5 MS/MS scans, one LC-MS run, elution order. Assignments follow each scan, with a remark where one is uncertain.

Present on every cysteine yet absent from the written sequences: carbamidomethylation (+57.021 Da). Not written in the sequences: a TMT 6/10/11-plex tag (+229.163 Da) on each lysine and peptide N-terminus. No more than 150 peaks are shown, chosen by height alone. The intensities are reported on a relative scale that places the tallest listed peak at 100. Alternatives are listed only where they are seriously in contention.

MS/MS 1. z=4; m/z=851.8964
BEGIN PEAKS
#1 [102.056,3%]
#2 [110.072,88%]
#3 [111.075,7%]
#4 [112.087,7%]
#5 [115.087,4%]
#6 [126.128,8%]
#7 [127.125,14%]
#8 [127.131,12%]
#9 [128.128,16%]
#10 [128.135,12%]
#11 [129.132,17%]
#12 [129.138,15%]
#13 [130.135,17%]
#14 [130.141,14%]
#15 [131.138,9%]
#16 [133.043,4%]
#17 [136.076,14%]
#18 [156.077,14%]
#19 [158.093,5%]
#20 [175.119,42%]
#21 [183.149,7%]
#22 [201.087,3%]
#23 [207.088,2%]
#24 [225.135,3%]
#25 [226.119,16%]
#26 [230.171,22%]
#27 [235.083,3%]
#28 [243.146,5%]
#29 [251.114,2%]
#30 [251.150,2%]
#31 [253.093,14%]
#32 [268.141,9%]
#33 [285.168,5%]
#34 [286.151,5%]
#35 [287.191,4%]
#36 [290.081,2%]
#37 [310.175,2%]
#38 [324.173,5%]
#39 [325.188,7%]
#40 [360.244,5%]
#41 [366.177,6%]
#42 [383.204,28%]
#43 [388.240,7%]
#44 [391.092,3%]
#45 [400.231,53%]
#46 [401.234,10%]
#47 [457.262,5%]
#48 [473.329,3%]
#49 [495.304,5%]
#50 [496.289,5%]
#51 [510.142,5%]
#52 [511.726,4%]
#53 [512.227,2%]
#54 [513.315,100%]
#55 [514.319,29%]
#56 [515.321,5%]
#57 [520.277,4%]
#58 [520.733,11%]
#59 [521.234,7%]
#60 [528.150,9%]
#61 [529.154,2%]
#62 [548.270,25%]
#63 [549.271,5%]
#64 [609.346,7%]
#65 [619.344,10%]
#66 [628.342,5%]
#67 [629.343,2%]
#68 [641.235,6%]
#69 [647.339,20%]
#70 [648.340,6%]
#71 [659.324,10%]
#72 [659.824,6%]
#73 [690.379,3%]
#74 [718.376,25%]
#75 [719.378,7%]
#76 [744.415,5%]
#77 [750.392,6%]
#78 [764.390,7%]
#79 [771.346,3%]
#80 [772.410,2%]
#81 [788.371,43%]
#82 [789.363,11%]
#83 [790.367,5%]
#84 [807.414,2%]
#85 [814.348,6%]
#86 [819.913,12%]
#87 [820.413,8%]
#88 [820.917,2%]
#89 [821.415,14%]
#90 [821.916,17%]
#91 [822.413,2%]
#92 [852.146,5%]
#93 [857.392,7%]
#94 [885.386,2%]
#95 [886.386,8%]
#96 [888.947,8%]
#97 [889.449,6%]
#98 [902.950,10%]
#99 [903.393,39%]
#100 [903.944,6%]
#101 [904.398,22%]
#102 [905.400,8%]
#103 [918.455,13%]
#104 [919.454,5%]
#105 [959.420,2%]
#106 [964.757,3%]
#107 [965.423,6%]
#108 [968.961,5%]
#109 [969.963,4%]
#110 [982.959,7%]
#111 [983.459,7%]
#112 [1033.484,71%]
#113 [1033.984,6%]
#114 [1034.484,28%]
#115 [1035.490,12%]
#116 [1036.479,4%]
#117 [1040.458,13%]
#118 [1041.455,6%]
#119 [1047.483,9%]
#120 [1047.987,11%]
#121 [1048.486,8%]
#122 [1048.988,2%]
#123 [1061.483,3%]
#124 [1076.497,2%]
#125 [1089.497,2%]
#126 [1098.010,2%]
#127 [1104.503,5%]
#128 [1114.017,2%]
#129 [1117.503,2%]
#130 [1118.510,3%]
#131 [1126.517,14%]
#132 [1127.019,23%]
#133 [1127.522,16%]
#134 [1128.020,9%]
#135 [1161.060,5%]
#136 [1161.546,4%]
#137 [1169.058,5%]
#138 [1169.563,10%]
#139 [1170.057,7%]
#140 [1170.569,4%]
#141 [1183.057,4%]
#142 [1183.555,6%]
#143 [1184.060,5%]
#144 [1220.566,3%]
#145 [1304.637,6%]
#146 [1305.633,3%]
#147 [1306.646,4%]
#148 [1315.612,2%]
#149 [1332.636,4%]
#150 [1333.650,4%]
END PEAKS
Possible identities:
#1 GTCVAAEDQRPINYCETGLHN[+0.9840]CDIPQR, probability 0.90
Elemental formula: C137[13C]4H223N42[15N]O49S3; Matched intensity: 82%
Identified fragments:
175.119 y1
400.231 y3
513.315 y4
628.342 y5
788.371 y6
903.393 y7
1040.458 y8
520.733 y8^2
287.191 b1
388.240 b2
548.270 b3
647.339 b4
718.376 b5
918.455 b7
1033.484 b8
1161.546 b9
659.324 b10^2
764.390 b12^2
821.415 b13^2
902.950 b14^2
982.959 b15^2
1047.483 b16^2
1098.010 b17^2
1126.517 b18^2
1183.057 b19^2
964.757 b23^3
158.093 y1-NH3
285.168 y2-H2O
286.151 y2-NH3
383.204 y3-NH3
495.304 y4-H2O
496.289 y4-NH3
771.346 y6-NH3
885.386 y7-H2O
511.726 y8-H2O^2
1117.503 b18-H2O^2
360.244 a2
520.277 a3
619.344 a4
690.379 a5
201.087 internal AE
226.119 internal PQ
251.150 internal LH
253.093 internal HN[+0.9840]
290.081 internal CE
325.188 internal PIN
366.177 internal LHN[+0.9840]
391.092 internal N[+0.9840]CD
528.150 internal HN[+0.9840]CD
102.056 imm E
110.072 imm H
112.087 imm R-NH3
133.043 imm C(cam)
136.076 imm Y
230.171 tag ion
126.128 tag reporter
127.125 tag reporter
127.131 tag reporter
128.128 tag reporter
128.135 tag reporter
129.132 tag reporter
129.138 tag reporter
130.135 tag reporter
130.141 tag reporter
131.138 tag reporter
111.075 imm H 13C
401.234 y3 13C
512.227 y8-H2O^2 13C
514.319 y4 13C
515.321 y4 13C2
521.234 y8^2 13C
529.154 internal HN[+0.9840]CD 13C
549.271 b3 13C
629.343 y5 13C
648.340 b4 13C
659.824 b10^2 13C
719.378 b5 13C
821.916 b13^2 13C
822.413 b13^2 13C2
904.398 y7 13C
905.400 y7 13C2
919.454 b7 13C
983.459 b15^2 13C
1034.484 b8 13C
1035.490 b8 13C2
1041.455 y8 13C
1047.987 b16^2 13C
1048.486 b16^2 13C2
1048.988 b16^2 13C3
1127.019 b18^2 13C
1127.522 b18^2 13C2
1128.020 b18^2 13C3
1183.555 b19^2 13C
1184.060 b19^2 13C2

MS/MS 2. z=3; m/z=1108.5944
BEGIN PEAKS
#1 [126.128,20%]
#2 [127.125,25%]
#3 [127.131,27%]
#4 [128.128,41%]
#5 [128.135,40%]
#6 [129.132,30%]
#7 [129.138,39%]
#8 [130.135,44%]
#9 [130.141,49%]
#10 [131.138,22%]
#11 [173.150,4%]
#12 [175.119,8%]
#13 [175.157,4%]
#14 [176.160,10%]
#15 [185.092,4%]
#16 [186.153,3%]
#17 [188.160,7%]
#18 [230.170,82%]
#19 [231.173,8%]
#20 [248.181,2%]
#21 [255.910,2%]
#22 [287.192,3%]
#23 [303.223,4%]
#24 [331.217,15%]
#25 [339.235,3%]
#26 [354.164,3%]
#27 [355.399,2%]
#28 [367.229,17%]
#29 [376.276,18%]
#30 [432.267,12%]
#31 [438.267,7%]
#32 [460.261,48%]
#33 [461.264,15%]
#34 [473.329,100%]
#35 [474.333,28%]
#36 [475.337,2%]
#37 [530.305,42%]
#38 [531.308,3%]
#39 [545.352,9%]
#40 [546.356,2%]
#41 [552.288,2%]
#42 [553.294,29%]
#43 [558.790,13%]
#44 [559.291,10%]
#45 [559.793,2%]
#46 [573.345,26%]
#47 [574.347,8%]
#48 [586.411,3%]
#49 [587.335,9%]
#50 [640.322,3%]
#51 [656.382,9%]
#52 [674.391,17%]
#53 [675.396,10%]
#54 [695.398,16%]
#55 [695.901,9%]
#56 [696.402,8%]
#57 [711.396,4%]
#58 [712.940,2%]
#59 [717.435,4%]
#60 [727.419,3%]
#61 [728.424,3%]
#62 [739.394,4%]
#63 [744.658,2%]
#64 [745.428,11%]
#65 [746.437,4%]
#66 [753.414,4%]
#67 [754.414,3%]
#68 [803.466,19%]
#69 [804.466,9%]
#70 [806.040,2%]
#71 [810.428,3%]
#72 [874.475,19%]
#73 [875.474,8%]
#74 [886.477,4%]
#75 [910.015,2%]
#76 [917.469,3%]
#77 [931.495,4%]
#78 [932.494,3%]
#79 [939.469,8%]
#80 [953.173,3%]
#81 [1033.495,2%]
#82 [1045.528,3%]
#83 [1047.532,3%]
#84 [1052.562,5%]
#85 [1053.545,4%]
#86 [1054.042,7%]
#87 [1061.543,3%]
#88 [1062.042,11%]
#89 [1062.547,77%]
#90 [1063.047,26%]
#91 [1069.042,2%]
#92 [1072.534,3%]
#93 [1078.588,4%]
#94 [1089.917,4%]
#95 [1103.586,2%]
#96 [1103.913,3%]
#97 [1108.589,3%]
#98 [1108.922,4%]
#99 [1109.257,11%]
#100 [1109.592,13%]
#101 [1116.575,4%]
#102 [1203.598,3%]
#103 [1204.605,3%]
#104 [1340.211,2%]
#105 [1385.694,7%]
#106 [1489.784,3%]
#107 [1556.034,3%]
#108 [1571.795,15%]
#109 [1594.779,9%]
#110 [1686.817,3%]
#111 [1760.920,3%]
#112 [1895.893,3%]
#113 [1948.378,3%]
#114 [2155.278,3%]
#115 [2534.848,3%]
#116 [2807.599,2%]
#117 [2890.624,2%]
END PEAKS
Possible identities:
#1 TEITAEGNASTTTTVIDNKN[+0.9840]GCIPK, probability 0.85
Elemental formula: C132[13C]12H242N33[15N]3O50S; Matched intensity: 68%
Identified fragments:
376.276 y1
473.329 y2
586.411 y3
803.466 y5
695.398 y8^2
331.217 b1
460.261 b2
573.345 b3
674.391 b4
745.428 b5
874.475 b6
931.495 b7
1045.528 b8
1116.575 b9
1203.598 b10
1052.562 y15-NH3^2
656.382 b4-H2O
727.419 b5-H2O
303.223 a1
432.267 a2
545.352 a3
717.435 a5
1108.589 p^3
587.335 internal DNK
230.170 tag ion
126.128 tag reporter
127.125 tag reporter
127.131 tag reporter
128.128 tag reporter
128.135 tag reporter
129.132 tag reporter
129.138 tag reporter
130.135 tag reporter
130.141 tag reporter
131.138 tag reporter
231.173 tag ion 13C
461.264 b2 13C
474.333 y2 13C
475.337 y2 13C2
546.356 a3 13C
574.347 b3 13C
675.396 b4 13C
695.901 y8^2 13C
696.402 y8^2 13C2
746.437 b5 13C
804.466 y5 13C
875.474 b6 13C
932.494 b7 13C
1108.922 p^3 13C
1109.257 p^3 13C2
1109.592 p^3 13C3
1204.605 b10 13C

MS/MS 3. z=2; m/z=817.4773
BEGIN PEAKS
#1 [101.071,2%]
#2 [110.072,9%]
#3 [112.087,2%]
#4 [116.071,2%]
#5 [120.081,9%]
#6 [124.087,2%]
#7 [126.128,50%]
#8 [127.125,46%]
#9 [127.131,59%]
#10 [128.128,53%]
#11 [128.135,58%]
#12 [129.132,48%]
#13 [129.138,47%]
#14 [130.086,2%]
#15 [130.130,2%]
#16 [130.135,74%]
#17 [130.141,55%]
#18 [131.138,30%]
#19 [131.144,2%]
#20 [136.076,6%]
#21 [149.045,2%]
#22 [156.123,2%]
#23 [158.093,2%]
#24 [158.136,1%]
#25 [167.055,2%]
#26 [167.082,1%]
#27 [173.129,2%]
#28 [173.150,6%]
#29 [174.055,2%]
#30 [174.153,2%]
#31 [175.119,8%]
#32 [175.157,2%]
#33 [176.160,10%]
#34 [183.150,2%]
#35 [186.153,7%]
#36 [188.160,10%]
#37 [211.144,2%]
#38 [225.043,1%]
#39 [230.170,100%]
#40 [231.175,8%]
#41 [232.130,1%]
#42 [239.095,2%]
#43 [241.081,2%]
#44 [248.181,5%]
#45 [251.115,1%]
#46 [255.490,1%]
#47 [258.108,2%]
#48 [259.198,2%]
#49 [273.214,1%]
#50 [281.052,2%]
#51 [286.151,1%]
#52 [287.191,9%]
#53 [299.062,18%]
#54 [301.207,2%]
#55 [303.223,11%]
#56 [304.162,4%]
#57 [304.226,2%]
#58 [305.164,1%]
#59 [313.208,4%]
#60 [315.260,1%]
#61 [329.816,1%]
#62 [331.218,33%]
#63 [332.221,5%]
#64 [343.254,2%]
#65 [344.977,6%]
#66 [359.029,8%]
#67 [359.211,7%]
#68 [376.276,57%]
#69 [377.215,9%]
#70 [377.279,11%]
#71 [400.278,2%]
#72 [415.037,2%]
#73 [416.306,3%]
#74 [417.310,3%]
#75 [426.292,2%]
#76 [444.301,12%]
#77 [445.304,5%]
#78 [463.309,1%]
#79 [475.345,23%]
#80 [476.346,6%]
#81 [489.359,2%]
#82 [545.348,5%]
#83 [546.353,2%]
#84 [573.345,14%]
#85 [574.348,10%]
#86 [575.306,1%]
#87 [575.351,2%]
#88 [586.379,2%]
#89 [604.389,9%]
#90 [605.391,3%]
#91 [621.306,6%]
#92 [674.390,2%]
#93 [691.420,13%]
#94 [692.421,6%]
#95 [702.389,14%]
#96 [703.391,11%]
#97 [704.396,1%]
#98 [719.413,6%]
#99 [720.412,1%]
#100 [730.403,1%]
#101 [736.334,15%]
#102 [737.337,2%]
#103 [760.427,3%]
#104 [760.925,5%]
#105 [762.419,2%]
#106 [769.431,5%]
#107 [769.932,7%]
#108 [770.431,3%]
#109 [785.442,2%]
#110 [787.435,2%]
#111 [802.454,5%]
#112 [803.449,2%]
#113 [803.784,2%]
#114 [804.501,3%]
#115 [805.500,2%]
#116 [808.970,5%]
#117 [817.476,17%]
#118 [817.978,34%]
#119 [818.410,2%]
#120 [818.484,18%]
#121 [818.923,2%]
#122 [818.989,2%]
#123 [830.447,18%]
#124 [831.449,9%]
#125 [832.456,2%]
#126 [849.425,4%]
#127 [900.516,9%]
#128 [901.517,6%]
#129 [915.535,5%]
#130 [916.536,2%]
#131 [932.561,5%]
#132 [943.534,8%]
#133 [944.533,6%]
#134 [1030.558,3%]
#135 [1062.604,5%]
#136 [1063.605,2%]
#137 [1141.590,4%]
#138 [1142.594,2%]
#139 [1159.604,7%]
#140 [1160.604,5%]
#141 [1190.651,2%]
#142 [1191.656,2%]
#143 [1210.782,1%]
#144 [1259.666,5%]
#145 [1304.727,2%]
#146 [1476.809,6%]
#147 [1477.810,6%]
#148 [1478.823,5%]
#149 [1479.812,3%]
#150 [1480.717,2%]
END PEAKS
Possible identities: unidentified

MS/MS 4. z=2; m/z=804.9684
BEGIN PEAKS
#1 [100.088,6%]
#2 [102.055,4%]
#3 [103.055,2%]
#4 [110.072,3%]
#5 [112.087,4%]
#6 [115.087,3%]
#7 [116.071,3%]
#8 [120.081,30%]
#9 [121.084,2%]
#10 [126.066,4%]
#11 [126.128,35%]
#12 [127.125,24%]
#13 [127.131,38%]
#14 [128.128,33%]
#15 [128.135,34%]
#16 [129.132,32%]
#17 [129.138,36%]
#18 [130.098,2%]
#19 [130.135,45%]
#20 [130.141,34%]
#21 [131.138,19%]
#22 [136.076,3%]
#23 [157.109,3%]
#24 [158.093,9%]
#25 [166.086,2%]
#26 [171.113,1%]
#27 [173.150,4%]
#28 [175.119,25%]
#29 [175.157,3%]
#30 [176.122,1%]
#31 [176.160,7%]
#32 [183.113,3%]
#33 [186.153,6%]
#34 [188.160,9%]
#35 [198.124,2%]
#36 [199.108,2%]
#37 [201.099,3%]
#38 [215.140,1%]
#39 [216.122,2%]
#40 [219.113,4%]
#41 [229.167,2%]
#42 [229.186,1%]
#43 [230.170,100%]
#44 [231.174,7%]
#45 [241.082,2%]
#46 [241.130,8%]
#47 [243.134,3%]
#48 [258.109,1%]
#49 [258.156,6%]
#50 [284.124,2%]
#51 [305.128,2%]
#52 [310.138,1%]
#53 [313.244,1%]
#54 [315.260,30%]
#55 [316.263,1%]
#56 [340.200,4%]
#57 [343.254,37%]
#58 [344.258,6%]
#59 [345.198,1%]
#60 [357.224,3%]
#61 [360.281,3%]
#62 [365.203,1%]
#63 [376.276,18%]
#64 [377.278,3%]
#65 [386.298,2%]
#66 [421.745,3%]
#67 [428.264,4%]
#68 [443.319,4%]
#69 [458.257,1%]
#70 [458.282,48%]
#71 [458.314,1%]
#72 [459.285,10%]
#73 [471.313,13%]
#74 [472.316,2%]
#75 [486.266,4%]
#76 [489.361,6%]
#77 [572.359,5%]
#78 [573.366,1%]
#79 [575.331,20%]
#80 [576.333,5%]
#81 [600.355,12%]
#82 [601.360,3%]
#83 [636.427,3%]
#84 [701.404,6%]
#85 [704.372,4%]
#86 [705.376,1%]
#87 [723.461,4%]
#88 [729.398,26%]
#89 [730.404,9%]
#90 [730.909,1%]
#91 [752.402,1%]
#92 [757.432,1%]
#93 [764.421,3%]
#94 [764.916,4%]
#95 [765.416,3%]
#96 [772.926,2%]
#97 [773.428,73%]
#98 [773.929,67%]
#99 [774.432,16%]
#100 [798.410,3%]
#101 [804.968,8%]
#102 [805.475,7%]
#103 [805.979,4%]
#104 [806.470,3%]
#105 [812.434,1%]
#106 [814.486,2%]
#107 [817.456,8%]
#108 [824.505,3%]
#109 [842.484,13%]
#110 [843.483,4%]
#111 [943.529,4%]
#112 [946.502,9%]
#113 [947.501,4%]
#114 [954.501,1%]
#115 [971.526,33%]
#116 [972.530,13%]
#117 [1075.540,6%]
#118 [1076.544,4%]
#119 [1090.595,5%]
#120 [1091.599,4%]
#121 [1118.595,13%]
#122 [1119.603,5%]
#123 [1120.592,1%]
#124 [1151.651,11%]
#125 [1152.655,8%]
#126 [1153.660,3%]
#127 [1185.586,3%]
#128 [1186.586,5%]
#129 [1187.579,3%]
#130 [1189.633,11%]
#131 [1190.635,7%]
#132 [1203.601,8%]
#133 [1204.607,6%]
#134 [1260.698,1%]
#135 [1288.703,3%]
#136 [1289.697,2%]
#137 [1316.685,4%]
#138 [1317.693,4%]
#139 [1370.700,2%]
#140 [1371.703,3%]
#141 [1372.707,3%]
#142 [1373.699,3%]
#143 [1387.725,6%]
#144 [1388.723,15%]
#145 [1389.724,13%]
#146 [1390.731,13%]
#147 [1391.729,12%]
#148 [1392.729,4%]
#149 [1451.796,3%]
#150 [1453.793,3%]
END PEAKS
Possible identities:
#1 LDPTQ[+0.9840]TSFLK, probability 0.95
Elemental formula: C68[13C]8H123N13[15N]2O22; Matched intensity: 48%
Identified fragments:
376.276 y1
489.361 y2
636.427 y3
723.461 y4
824.505 y5
1151.651 y8
343.254 b1
458.282 b2
315.260 a1
804.968 p^2
120.081 imm F
230.170 tag ion
126.128 tag reporter
127.125 tag reporter
127.131 tag reporter
128.128 tag reporter
128.135 tag reporter
129.132 tag reporter
129.138 tag reporter
130.135 tag reporter
130.141 tag reporter
131.138 tag reporter
121.084 imm F 13C
231.174 tag ion 13C
316.263 a1 13C
344.258 b1 13C
377.278 y1 13C
459.285 b2 13C
805.475 p^2 13C
805.979 p^2 13C2
1152.655 y8 13C
1153.660 y8 13C2

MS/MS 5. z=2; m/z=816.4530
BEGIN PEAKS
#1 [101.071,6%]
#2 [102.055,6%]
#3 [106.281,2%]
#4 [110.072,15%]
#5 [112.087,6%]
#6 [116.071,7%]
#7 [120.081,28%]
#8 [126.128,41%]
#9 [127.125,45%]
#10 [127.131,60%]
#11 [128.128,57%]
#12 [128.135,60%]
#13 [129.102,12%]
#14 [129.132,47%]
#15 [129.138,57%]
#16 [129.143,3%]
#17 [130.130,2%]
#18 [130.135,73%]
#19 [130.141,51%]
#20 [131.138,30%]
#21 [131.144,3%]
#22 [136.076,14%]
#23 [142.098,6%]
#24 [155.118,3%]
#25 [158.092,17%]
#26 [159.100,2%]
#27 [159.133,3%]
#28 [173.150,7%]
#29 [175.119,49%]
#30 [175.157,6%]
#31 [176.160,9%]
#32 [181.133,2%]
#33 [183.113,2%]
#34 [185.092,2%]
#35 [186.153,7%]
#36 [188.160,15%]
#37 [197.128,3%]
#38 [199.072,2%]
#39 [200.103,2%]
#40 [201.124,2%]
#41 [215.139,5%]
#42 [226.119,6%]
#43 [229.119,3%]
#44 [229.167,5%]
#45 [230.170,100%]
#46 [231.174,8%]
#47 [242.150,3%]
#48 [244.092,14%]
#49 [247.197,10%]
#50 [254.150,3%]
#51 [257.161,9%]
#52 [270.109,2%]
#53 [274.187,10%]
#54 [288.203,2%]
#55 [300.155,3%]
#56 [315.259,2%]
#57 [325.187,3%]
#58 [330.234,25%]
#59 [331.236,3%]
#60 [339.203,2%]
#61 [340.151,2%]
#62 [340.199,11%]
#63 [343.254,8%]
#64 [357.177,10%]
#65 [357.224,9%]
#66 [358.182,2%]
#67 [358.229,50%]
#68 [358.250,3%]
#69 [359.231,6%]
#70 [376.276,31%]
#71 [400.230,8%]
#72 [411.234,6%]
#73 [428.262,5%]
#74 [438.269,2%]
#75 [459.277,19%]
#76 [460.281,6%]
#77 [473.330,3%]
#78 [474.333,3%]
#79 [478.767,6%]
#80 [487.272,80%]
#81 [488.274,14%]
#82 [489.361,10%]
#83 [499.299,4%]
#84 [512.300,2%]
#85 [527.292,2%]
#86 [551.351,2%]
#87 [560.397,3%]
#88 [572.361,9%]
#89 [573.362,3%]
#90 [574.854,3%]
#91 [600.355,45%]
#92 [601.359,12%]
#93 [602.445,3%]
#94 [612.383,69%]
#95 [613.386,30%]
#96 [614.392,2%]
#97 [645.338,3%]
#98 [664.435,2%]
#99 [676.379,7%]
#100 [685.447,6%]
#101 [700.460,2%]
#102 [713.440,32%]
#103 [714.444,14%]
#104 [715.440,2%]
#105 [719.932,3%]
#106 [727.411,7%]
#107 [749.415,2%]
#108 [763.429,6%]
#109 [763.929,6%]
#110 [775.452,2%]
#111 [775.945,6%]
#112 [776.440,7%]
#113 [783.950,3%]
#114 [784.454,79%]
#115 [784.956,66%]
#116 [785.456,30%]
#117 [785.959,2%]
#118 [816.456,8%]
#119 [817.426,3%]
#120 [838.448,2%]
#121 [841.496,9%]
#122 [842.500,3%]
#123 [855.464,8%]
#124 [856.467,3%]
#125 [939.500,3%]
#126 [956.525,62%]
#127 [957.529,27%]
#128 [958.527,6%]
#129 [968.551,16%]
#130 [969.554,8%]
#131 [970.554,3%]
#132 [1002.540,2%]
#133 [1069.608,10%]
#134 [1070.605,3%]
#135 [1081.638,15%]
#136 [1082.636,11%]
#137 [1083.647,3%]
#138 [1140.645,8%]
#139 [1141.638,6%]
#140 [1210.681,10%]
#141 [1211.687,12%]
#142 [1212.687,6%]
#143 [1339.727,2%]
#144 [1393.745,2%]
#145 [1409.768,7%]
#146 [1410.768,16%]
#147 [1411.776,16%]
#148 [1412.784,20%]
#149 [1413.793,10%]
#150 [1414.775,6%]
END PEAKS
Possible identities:
#1 QEIIQDLASMVR, probability 0.70
#2 QEIIQDLAAM[+15.9949]VR, probability 0.20
Identified fragments (first sequence):
175.119 y1
274.187 y2
676.379 y6
358.229 b1
487.272 b2
600.355 b3
713.440 b4
841.496 b5
956.525 b6
1069.608 b7
1140.645 b8
158.092 y1-NH3
257.161 y2-NH3
939.500 b6-NH3
330.234 a1
459.277 a2
572.361 a3
685.447 a4
816.456 p^2
300.155 internal DLA
357.177 internal IQD
101.071 imm Q
102.055 imm E
112.087 imm R-NH3
230.170 tag ion
126.128 tag reporter
127.125 tag reporter
127.131 tag reporter
128.128 tag reporter
128.135 tag reporter
129.132 tag reporter
129.138 tag reporter
129.143 tag reporter
130.130 tag reporter
130.135 tag reporter
130.141 tag reporter
131.138 tag reporter
131.144 tag reporter
231.174 tag ion 13C
331.236 a1 13C
358.182 internal IQD 13C
359.231 b1 13C
460.281 a2 13C
488.274 b2 13C
573.362 a3 13C
601.359 b3 13C
714.444 b4 13C
842.500 b5 13C
957.529 b6 13C
958.527 b6 13C2
1070.605 b7 13C

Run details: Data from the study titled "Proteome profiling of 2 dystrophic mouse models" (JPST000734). The sample material stems from Mus musculus. Sample details: strain: C57BL/6 background; material: tibialis anterior muscle; health: mixed: healthy and Duchenne muscular dystrophy models; time: 80 weeks of age; multiplexed genotypes: wild type, mdx, mdx52 (3 mice each); fraction: IEF fraction 34. Digested with trypsin. Acquisition details: instrument Q Exactive, fragmentation HCD.